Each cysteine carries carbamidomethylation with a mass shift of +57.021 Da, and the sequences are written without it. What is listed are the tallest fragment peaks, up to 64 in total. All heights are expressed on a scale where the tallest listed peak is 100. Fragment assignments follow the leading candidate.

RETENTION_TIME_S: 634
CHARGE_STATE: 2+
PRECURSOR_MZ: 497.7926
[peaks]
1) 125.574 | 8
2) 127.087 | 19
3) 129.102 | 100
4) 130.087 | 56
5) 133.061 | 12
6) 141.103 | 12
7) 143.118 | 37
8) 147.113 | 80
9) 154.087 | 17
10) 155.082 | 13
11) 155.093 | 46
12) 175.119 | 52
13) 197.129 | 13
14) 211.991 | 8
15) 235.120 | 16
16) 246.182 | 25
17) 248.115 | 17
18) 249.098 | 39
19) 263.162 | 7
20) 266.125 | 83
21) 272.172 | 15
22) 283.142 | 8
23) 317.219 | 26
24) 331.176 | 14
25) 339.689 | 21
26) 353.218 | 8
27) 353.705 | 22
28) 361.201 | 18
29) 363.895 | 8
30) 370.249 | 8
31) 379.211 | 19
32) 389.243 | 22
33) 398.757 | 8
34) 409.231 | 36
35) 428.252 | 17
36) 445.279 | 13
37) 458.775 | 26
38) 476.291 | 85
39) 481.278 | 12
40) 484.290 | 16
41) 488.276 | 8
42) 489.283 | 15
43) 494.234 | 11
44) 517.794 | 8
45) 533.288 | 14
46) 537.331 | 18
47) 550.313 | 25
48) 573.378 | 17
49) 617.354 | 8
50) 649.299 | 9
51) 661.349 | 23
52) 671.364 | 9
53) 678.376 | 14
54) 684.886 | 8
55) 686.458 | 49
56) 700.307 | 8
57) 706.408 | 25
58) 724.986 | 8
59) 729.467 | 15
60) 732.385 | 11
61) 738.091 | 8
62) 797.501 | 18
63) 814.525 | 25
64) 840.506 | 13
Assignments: y1 at 147.11 | y2 at 246.18 | y3 at 317.22 | y4 at 445.28 | y5 at 573.38 | y6 at 686.46 | y7 at 814.53 | b4 at 550.31 | b5 at 678.38 | b5 2+ at 339.69 | y1-H2O at 129.10 | y1-NH3 at 130.09 | y4-NH3 at 428.25 | y7-NH3 at 797.50 | b4-NH3 at 533.29 | b5-NH3 at 661.35 | b5-NH3 2+ at 331.18 | b6-NH3 at 732.39 | parent-NH3 2+ at 489.28 | internal QIK at 370.25
Assignment: [Carbamyl]-HQIKQAVK
Match probability: 0.90
Alternative assignments: HQIK[Carbamyl]QAVK, probability 0.05
Modified residues: carbamylation on the N-terminus; Formula: C43H75N15O12; Monoisotopic mass: 993.5720 Da; Mass error: -1.3 ppm; Bond coverage: 7 of 7; Observed mass: 993.571 Da; Order taken from the database: none

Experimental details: Organism(s): Homo sapiens. Cleaved with trypsin. The fragments were produced by HCD.